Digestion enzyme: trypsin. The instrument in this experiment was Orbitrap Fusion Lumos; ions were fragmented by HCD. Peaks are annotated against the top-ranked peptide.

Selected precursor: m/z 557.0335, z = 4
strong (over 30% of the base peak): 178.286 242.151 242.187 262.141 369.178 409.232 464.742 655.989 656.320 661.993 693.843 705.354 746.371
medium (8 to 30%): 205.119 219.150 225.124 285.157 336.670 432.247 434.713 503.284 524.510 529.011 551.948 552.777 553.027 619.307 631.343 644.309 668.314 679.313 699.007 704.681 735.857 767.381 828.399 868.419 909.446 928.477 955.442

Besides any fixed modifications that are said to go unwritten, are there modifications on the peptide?
No modifications to list.

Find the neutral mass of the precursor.
2224.105 Da, i.e. (m/z − 1.00728) × 4.

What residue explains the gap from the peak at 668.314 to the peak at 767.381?
The residue mass of valine (V) is 99.068, which matches the gap of 99.067.

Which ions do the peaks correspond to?
409.232 is y3 +PHR | 205.119 is y3^2 | 668.314 is y6 +SGD | 767.381 is y7 +V | 955.442 is y9 +GM | 679.313 is y12^2 +HQH | 735.857 is y13^2 +L | 828.399 is y15^2 +NA | 619.307 is y17^3 +SI | 661.993 is y18^3 +Q | 704.681 is y19^3 +Q | 242.151 is b2 +IQ | 503.284 is b9^2 | 225.124 is b2-NH3 | 552.777 is p-NH3^4 | 553.027 is p-NH3^4+i

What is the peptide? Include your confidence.
IQQSINALHQHGMVSGDPHR [99%]

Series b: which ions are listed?
b2 and b9.

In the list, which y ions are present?
y3, y6, y7, y9, y12, y13, y15, y17, y18 and y19.